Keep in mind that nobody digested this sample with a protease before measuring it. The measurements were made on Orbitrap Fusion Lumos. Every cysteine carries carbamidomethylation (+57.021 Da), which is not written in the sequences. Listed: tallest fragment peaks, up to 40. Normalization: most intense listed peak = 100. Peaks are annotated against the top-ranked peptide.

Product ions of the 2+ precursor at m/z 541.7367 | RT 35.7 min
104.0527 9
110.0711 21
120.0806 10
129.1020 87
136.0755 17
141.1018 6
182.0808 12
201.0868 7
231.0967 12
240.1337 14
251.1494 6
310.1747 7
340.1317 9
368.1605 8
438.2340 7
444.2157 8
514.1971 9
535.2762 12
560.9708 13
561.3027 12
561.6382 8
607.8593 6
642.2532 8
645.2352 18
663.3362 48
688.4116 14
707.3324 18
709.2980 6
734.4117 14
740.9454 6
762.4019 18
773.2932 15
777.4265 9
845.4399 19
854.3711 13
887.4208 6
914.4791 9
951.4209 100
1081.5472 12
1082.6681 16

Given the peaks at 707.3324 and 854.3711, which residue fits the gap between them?
The gap amounts to 147.0387; the matching residue is methionine (M) with oxidation at residue mass 147.0354.

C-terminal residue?
Tyrosine, written Y.

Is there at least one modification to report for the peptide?
Yes, it is modified: oxidation on M3.

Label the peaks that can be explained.
182.0808 = y1 +Y | 310.1747 = y2 +K | 438.2340 = y3 +Q | 707.3324 = y6 +GPD | 854.3711 = y7 +M[+15.9949] | 951.4209 = y8 +P | 645.2352 = b6 | 773.2932 = b7 +Q | 887.4208 = y8-CH4SO | 709.2980 = b7-CH4SO | 514.1971 = PM[+15.9949]GPD internal | 642.2532 = PM[+15.9949]GPDQ internal | 104.0527 = imm. M | 136.0755 = imm. Y

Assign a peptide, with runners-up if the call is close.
{"MPM[+15.9949]GPDQKY": 0.99}

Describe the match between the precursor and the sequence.
Using the theoretical m/z of 541.7359, one obtains an error of +1.5 ppm.

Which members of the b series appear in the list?
b6 and b7.